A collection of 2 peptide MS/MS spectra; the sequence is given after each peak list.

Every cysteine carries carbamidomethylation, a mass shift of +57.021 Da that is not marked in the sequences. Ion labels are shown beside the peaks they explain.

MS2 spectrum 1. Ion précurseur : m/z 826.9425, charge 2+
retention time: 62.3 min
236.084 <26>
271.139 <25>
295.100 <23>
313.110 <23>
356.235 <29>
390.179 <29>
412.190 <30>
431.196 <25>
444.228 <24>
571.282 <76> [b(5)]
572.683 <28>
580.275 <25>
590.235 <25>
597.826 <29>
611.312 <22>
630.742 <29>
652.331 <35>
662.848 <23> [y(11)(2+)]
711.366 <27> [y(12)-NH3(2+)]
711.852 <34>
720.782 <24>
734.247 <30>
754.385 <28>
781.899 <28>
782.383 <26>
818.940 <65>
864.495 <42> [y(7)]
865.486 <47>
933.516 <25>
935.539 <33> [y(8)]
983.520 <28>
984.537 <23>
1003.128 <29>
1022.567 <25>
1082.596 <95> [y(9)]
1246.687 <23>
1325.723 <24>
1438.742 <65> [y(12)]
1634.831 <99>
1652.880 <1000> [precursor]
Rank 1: TLNNQFASFIDKVR, 90%
Bonds covered: 5 of 13
Precursor neutral mass: 1651.870 Da

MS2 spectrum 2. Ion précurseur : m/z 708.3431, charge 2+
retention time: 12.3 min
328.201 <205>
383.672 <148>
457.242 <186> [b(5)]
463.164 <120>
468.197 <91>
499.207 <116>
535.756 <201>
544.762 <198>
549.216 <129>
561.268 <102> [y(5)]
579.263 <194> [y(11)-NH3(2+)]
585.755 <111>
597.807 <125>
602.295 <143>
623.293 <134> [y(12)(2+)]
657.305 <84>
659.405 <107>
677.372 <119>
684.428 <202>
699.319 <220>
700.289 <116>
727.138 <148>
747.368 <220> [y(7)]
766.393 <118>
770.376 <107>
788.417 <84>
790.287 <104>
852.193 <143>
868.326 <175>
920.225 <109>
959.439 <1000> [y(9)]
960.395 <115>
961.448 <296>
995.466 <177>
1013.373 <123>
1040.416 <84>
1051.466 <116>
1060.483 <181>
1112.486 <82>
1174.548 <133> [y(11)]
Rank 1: AVASQPDSVDAAER, 90%
Bonds covered: 5 of 13
Precursor neutral mass: 1414.672 Da

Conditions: Protease used: trypsin. Instrument: Q Exactive.